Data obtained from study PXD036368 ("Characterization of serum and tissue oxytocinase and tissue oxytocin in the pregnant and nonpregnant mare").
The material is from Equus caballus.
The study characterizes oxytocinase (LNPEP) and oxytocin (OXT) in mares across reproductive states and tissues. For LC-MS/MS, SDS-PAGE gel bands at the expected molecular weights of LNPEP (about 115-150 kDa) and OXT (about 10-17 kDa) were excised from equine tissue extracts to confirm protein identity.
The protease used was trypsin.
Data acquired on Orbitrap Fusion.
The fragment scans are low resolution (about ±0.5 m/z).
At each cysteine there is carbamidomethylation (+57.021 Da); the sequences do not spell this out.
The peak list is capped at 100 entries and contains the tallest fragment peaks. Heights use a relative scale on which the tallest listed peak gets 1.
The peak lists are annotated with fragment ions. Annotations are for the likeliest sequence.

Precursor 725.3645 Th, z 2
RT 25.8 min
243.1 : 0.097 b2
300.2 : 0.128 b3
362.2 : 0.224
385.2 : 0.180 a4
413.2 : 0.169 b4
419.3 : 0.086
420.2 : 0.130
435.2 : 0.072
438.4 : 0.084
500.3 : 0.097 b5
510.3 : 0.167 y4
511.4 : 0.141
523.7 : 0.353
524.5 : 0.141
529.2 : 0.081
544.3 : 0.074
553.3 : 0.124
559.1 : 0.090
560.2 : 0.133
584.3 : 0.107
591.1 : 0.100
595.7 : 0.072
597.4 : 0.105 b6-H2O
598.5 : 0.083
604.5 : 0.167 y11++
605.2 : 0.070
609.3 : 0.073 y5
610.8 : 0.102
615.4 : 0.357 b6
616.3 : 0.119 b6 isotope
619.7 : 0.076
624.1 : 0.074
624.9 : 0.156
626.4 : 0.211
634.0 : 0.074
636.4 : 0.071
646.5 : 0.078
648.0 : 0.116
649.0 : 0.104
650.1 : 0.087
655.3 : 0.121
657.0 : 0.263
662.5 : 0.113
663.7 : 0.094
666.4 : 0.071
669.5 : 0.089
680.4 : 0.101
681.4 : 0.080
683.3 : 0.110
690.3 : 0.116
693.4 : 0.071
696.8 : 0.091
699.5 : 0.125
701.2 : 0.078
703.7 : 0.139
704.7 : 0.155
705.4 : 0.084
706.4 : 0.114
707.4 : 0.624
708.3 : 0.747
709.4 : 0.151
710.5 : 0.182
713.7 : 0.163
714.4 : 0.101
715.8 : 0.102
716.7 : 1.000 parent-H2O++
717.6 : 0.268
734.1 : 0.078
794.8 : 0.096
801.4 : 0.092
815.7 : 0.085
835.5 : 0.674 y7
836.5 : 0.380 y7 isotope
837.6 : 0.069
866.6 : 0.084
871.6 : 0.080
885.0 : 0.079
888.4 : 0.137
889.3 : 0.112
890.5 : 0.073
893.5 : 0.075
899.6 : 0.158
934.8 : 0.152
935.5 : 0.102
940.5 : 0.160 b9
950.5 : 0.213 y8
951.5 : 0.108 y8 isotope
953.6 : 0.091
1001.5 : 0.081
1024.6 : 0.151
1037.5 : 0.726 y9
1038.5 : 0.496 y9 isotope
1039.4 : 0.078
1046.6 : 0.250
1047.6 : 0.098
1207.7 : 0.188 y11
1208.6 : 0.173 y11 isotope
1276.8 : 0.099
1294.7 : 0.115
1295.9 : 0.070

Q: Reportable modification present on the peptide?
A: No reportable modification.

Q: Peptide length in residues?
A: It contains 13 residues.

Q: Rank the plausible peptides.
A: LEGISDPEVTYAR (0.99)

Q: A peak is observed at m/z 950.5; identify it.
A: That's y8 at m/z 950.5, in other words the last 8 residues (DPEVTYAR), charge 1+.

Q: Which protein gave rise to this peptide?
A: Uncharacterized protein (F6ZS44), residues 2159 to 2171 (shared; other genes: 1).